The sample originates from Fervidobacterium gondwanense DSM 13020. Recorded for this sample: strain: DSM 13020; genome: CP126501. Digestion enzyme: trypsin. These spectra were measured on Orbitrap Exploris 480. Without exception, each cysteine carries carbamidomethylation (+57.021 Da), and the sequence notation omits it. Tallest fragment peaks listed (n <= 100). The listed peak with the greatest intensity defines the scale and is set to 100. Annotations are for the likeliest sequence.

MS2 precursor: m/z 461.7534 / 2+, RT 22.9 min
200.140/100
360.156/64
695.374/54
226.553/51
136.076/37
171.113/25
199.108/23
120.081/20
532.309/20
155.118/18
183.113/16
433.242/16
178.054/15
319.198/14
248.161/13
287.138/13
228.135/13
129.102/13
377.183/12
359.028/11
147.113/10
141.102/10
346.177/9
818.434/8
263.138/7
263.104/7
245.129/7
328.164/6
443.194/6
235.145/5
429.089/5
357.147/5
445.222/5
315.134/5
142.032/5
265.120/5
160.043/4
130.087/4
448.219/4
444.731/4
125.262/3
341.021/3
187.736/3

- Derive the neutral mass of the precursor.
  Taking the proton mass 1.00728 off the m/z and then multiplying by 2 gives 921.492 Da.

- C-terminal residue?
  Lysine (K).

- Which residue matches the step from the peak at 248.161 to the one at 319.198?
  They sit 71.037 apart, and that matches alanine (A) (residue mass 71.037).

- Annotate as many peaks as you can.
  y1-H2O 129.10
y1-NH3 130.09
Imm-Y 136.08
y1 147.11
a2 200.14
b2 228.14
int(YV-CO) 235.15
y2 248.16
int(YV) 263.14
int(NAT) 287.14
y3 319.20
int(YVN) 377.18
y4 433.24
int(YVNA) 448.22
y5 532.31
y6 695.37

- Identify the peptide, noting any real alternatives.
    NIYVNATK [99%]

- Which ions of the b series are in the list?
  b2.

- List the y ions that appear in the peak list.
  y1, y2, y3, y4, y5 and y6.

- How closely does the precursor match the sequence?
  Theoretical m/z = 461.7533, thus error = +0.3 ppm.